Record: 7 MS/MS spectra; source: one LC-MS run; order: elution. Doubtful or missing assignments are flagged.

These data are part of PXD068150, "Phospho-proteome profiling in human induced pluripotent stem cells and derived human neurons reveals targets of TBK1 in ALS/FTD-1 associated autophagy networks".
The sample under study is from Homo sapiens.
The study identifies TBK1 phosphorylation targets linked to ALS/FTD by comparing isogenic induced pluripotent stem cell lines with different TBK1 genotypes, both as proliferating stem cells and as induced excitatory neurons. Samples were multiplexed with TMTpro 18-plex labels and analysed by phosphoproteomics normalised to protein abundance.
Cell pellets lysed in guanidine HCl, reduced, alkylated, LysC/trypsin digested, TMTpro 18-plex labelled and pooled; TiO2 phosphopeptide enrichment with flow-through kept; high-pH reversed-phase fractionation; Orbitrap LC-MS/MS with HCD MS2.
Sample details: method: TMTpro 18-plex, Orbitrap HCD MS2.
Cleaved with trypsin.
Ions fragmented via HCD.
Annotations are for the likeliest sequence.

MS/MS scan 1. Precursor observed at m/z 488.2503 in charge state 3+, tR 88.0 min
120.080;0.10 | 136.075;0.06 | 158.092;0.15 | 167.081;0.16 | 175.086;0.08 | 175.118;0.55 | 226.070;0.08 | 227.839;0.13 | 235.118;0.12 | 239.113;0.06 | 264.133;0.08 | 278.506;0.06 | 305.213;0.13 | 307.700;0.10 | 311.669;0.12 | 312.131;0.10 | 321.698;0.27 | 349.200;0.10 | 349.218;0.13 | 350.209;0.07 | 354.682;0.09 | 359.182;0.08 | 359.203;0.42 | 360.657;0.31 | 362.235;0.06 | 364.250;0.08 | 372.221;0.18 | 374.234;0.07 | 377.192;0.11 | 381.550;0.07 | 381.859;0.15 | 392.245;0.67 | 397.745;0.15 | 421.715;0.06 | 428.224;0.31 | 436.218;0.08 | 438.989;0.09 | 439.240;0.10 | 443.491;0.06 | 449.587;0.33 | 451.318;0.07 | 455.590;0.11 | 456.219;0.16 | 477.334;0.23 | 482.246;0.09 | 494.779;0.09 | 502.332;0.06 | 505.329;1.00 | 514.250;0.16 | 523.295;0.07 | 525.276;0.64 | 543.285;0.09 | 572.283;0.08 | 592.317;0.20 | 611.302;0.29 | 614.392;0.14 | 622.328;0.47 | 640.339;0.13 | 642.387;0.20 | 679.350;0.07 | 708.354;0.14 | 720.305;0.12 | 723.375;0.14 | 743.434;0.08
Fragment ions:
b(2) 505.329
b(1) 392.245
y(5)-H3PO4 525.276
y(1) 175.118
y(6)-H3PO4 622.328
y(3) 359.203
y(4)-H3PO4 428.224
y(6)²⁺ 360.657
b(3)²⁺ 321.698
a(2) 477.334
b(3) 642.387
b(4)²⁺ 372.221
y(1)-NH3 158.092
a(3) 614.392
y(7)-H3PO4 723.375
cleaved tag 305.213
y(6)-H3PO4²⁺ 311.669
y(6) 720.305
p-H3PO4³⁺ 455.590
y(5)²⁺ 312.131
p-H2O³⁺ 482.246
a(1) 364.250
b(4) 743.434
int HT 239.113
Best hit: (tmtpro)-SLHTPPS(ph)PSR [98%]

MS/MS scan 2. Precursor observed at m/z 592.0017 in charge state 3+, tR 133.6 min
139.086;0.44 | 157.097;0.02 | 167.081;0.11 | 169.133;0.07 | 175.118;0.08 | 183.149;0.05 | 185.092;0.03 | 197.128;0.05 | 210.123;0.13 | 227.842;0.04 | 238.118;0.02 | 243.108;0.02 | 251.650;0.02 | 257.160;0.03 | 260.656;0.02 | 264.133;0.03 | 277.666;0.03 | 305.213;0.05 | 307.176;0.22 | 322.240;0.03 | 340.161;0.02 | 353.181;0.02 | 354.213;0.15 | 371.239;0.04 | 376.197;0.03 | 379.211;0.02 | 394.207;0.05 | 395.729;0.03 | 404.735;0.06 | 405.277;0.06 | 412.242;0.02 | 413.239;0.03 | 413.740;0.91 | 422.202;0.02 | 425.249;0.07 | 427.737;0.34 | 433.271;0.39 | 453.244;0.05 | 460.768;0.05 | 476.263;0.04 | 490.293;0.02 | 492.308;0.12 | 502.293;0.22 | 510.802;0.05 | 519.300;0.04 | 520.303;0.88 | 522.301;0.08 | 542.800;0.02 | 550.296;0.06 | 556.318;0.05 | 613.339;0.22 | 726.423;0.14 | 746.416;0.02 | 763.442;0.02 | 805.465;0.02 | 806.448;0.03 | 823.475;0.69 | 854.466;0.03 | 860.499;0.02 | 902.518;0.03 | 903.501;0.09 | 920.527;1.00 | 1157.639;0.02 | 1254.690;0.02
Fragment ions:
y(10) 920.527
b(2) 520.303
y(9) 823.475
int S(-h2o)P-CO 139.086
b(1) 433.271
b(2)-H2O 502.293
y(7) 613.339
y(7)²⁺ 307.176
y(3)-NH3 354.213
y(8) 726.423
a(2) 492.308
int S(-h2o)P 167.081
y(10)-NH3 903.501
y(1) 175.118
y(4)-NH3 425.249
int PV-CO 169.133
a(1) 405.277
y(10)²⁺ 460.768
y(6) 556.318
int PLGGGA 453.244
cleaved tag 305.213
int PV 197.128
y(3) 371.239
int SP 185.092
y(9)-NH3 806.448
y(2)-NH3 257.160
b(6) 854.466
int S(-h2o)PP 264.133
y(14) 1254.690
int PAS(-h2o) 238.118
y(13) 1157.639
int GGGA 243.108
int SP-CO 157.097
y(9)²⁺ 412.242
Best hit: (tmtpro)-QSPAS(-h2o)PPPLGGGAPVR [85%]; other [15%]

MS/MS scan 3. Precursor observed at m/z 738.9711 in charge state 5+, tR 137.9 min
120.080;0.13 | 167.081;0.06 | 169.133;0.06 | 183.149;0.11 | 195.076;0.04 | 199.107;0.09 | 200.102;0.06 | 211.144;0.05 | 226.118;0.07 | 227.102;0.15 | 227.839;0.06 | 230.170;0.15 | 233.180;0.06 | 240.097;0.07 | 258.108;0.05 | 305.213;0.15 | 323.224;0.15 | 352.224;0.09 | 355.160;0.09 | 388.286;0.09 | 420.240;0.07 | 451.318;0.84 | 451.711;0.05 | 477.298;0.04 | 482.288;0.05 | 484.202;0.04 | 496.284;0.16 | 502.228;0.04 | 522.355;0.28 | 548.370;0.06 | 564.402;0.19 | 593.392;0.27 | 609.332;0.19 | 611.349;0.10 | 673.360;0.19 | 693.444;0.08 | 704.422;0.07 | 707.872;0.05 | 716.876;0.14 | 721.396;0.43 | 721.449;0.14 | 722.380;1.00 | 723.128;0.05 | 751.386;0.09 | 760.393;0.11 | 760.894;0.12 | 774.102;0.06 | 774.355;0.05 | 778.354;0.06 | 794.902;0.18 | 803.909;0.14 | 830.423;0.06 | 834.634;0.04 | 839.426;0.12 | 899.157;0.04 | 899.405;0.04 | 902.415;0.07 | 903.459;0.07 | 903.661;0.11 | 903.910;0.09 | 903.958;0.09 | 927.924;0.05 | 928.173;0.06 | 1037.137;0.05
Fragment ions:
y(1) 451.318
y(2) 522.355
y(3) 593.392
b(8)²⁺ 609.332
b(9)²⁺ 673.360
b(12)-H2O²⁺ 794.902
b(6)²⁺ 496.284
cleaved tag 305.213
int PE 227.102
y(4) 721.449
b(10)²⁺ 716.876
b(12)²⁺ 803.909
Imm-F 120.080
b(11)²⁺ isotope 760.894
b(13)²⁺ 839.426
b(11)²⁺ 760.393
int PE-CO 199.107
b(14)²⁺ isotope 903.958
int PEQ 355.160
b(11)-H2O²⁺ 751.386
int EQ-H2O 240.097
y(4)-NH3 704.422
b(14)²⁺ 903.459
b(13)-H2O²⁺ 830.423
int AQ 200.102
int EQ 258.108
b(10)-H2O²⁺ 707.872
int QFPE 502.228
Best hit: (tmtpro)-ARPSQFPEQSSSAQQN(deam)GS(ph)VSDISPVQAAK(tmtpro) [60%]; (tmtpro)-ARPSQFPEQSSSAQQNGSVSDIS(ph)PVQAAK(tmtpro) picked at isotope +1 [20%]; other [20%]

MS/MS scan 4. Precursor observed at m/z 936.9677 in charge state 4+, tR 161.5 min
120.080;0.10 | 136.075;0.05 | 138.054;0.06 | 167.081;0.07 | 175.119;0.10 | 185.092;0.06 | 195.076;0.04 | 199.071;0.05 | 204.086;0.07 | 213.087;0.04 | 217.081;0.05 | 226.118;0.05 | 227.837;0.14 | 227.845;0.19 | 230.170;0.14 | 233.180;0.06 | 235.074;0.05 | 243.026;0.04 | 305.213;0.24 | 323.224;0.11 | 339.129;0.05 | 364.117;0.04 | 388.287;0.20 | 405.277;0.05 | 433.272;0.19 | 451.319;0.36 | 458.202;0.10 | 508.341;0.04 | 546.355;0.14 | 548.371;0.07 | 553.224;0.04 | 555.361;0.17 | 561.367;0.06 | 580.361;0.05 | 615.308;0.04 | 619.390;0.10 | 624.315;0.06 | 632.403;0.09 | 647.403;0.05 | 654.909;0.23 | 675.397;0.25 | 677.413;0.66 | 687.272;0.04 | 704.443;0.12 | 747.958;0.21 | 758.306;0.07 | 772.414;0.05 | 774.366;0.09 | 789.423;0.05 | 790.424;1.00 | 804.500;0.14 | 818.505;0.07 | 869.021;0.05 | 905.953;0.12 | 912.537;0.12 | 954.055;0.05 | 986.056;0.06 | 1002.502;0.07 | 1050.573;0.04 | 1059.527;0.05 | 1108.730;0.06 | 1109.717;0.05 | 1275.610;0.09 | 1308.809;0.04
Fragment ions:
b(4) 790.424
y(3) 677.413
y(1) 451.319
b(3) 675.397
cleaved tag 305.213
y(6)²⁺ 654.909
y(8)²⁺ 747.958
b(1) 433.272
y(4)²⁺ 555.361
y(9)²⁺ 804.500
b(2) 546.355
y(11)²⁺ 912.537
y(7)²⁺ 704.443
y(5)²⁺ 619.390
Imm-F 120.080
b(9)-H3PO4 1275.610
int AQK(tmtpro) 632.403
b(6) 1002.502
int DP-CO 185.092
y(12)²⁺ 986.056
int QK(tmtpro) 561.367
y(12)-CH4SO²⁺ 954.055
int M(ox)S 235.074
y(10)²⁺ 869.021
y(4) 1109.717
b(4)-H2O 772.414
a(3) 647.403
int SE 217.081
y(2) 580.361
b(7) 1059.527
int SE-H2O 199.071
a(1) 405.277
y(13)²⁺ 1050.573
int DP 213.087
y(6) 1308.809
int EM(ox)S 364.117
Best hit: (tmtpro)-QLEDPN(deam)GS(ph)FSNAEM(ox)SELSVAQK(tmtpro)PEK(tmtpro) [90%]

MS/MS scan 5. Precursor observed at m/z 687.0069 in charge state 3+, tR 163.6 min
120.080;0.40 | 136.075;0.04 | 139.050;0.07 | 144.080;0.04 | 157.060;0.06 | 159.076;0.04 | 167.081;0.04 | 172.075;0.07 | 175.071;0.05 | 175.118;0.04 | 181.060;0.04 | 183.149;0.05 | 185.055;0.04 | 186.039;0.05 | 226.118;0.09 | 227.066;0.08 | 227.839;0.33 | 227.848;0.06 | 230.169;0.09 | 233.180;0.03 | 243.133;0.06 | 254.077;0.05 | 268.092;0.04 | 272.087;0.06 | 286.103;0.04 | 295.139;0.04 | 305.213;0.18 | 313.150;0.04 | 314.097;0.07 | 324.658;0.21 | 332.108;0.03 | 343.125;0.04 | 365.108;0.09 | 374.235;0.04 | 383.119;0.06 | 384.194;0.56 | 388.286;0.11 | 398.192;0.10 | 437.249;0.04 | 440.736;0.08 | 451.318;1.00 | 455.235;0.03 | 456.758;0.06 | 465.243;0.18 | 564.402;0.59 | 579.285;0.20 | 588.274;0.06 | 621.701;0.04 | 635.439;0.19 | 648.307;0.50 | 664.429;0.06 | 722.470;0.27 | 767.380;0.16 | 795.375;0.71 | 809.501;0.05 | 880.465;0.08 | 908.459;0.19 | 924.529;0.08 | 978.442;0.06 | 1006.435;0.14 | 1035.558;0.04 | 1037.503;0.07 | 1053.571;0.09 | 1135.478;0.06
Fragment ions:
y(1) 451.318
b(4)-H3PO4 795.375
y(2) 564.402
b(3)-H3PO4 648.307
Imm-F 120.080
y(4) 722.470
b(2) 579.285
b(5)-H3PO4 908.459
y(3) 635.439
cleaved tag 305.213
b(1) 465.243
b(5) 1006.435
y(7) 1053.571
y(6) 924.529
b(6)-H3PO4 1037.503
int EN(deam)S-H2O 314.097
int SS-H2O 157.060
b(6) 1135.478
a(5) 978.442
int IE 243.133
int SS 175.071
y(5) 809.501
a(1) 437.249
int SA 159.076
y(7)-H2O 1035.558
int EN(deam)S 332.108
Best hit: (tmtpro)-C(cam)NS(ph)FIEN(deam)SSALK(tmtpro) [90%]

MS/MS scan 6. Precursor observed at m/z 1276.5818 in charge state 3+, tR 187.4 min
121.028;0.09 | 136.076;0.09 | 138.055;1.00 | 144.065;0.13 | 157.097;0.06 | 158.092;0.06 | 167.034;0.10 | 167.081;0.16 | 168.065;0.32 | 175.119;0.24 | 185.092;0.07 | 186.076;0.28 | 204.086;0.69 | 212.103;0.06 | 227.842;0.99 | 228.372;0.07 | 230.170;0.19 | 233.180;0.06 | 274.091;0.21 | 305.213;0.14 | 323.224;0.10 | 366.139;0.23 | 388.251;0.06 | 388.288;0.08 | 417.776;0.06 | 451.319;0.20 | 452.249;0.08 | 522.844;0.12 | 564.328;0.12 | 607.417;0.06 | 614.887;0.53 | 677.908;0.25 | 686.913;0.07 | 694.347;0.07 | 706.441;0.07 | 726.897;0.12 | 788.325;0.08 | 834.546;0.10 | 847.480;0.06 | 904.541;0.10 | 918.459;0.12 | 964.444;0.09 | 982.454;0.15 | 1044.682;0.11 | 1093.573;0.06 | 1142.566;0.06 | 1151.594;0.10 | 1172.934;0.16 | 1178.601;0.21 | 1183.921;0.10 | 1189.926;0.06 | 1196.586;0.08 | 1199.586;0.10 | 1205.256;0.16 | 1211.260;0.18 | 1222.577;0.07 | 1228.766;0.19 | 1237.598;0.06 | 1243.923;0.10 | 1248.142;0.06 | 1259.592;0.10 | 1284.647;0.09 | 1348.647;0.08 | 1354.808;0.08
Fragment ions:
y(9)²⁺ 614.887
y(11)-H3PO4²⁺ 677.908
y(1) 175.119
y(9) 1228.766
b(6) 982.454
cleaved tag 305.213
y(7)²⁺ 522.844
b(6)-CH4SO 918.459
y(11)²⁺ 726.897
y(7) 1044.682
y(5) 834.546
p-H3PO4³⁺ 1243.923
b(6)-H2O 964.444
y(11)-H3PO4 1354.808
b(1) 452.249
b(10)-H3PO4 1348.647
b(3) 694.347
y(19)-H3PO4²⁺ 1142.566
y(1)-NH3 158.092
y(2) 607.417
y(5)²⁺ 417.776
Best hit: (tmtpro)-M(ox)QNNSSPSIS(ph)PNTS(ph)FTSDGS(ph)PSPLGGIK(tmtpro)R [20%]; (tmtpro)-M(ox)QNNSSPSIS(ph)PNTSFTS(ph)DGS(ph)PSPLGGIK(tmtpro)R [20%]; (tmtpro)-M(ox)QNNSSPSIS(ph)PNTSFT(ph)SDGS(ph)PSPLGGIK(tmtpro)R [10%]; (tmtpro)-M(ox)QNNSSPSIS(ph)PNT(ph)SFTSDGS(ph)PSPLGGIK(tmtpro)R [10%]; other [40%]

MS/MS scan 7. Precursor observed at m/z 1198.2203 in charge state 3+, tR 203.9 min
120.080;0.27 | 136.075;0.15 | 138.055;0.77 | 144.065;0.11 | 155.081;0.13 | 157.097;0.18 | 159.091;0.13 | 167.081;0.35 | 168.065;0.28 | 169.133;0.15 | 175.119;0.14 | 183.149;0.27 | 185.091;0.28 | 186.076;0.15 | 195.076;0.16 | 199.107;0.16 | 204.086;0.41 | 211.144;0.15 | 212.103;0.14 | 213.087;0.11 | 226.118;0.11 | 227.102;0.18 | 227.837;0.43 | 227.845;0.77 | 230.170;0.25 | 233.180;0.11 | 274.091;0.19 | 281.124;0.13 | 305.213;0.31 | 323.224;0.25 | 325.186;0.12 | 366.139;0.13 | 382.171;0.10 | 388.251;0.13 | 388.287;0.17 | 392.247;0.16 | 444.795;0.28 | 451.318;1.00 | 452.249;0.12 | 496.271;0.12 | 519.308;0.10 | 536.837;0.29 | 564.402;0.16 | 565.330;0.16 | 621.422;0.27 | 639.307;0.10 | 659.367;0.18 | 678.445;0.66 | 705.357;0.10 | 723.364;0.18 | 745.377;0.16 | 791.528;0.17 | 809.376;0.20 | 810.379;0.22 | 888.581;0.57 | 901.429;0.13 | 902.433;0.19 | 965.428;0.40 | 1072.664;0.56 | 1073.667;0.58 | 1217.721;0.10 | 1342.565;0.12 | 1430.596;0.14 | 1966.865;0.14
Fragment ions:
y(1) 451.318
y(4) 678.445
y(8) isotope 1073.667
y(6) 888.581
y(8) 1072.664
cleaved tag 305.213
y(8)²⁺ 536.837
y(6)²⁺ 444.795
y(3) 621.422
Imm-F 120.080
y(5) 791.528
y(2) 564.402
b(1) 452.249
int PLGG 325.186
b(9)-NH3 1342.565
Best hit: (tmtpro)-M(ox)QNNSS(ph)PSIS(ph)PNTSFTSDGSPSPLGGIK(tmtpro) picked at isotope +1 [15%]; (tmtpro)-M(ox)QNN(deam)SSPSISPNTSFT(ph)S(ph)DGSPSPLGGIK(tmtpro) [15%]; (tmtpro)-M(ox)QN(deam)NSSPSISPNTSFT(ph)S(ph)DGSPSPLGGIK(tmtpro) [10%]; (tmtpro)-M(ox)QNNSS(ph)PSISPNTSFTSDGS(ph)PSPLGGIK(tmtpro) picked at isotope +1 [5%]; other [55%]